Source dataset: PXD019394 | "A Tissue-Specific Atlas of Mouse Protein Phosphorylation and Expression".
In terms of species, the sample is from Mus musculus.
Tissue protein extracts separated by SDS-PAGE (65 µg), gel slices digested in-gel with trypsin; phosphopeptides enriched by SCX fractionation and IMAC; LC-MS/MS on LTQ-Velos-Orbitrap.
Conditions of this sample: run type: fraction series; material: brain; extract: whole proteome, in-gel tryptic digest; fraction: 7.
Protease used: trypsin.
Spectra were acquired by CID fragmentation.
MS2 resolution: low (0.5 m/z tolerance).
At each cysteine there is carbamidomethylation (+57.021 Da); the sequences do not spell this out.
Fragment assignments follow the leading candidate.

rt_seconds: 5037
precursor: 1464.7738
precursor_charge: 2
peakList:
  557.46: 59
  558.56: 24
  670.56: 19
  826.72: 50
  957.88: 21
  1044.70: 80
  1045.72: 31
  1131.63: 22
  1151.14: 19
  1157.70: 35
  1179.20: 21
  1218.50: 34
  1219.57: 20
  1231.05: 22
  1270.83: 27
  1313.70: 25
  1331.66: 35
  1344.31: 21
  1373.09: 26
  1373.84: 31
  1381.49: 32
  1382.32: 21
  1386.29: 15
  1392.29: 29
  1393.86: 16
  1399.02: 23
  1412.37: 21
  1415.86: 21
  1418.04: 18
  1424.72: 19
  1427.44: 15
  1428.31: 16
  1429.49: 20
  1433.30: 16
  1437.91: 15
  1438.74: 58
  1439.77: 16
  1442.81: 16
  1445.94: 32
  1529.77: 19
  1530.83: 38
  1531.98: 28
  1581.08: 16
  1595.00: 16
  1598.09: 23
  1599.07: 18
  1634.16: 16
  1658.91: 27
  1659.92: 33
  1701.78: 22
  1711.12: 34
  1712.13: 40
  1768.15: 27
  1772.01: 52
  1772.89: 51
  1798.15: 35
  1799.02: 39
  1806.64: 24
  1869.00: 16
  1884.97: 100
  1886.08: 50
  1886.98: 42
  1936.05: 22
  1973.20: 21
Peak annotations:
ion	m/z
y5+	557.46
y6+ +I	670.56
y8+ +GV	826.72
y10+ +SM	1044.70
y11+ +I	1157.70
y12+ +L	1270.83
y13+ +Q	1399.02
y15+ +QA	1598.09
y16+ +L	1711.12
y17+ +S	1798.15
y22++	1231.05
y24++ +NI	1344.31
y25++ +G	1373.09
y26++ +L	1429.49
b10+	1131.63
b11+ +S	1218.50
b12+ +L	1331.66
b14+ +QA	1530.83
b15+ +Q	1658.91
b16+ +L	1772.01
b17+ +I	1884.97
y15-NH3+	1581.08
b12-H2O+	1313.70
b13-NH3+	1442.81
y5+ isotope	558.56
y10+ isotope	1045.72
b11+ isotope	1219.57
b14+ isotope	1531.98
y15+ isotope	1599.07
b15+ isotope	1659.92
y16+ isotope	1712.13
b16+ isotope	1772.89
y17+ isotope	1799.02
b17+ isotope	1886.08
Hits:
- ALGNICYDSHSLQAQLISMGVIPTLVK | 99%
Molecular formula: C129H214N34O39S2
Theoretical neutral mass: 2927.5249 Da
Precursor mass error: +2.8 ppm
Observed mass: 2927.533 Da
Order not fixed by the main ion series: N4-I5, C6-H10, Q13-A14, S18-M19, G20-V21, P23-K27